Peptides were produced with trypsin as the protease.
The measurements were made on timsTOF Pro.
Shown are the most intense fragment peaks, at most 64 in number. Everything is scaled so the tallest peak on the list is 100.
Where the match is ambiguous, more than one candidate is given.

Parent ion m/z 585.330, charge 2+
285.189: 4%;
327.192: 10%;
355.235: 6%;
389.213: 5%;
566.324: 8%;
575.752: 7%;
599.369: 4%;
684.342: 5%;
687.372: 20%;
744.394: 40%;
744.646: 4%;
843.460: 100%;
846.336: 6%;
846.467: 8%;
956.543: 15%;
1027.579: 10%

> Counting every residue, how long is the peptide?
Number of residues: 12.

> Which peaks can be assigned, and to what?
389.21 [y3 +DVR], 687.37 [y6 +NLA], 744.39 [y7 +G], 843.46 [y8 +V], 956.54 [y9 +I], 1027.58 [y10 +A]

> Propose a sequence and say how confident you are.
AAAIVGNLADVR (confidence 99%)

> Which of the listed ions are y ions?
y3, y6, y7, y8, y9 and y10.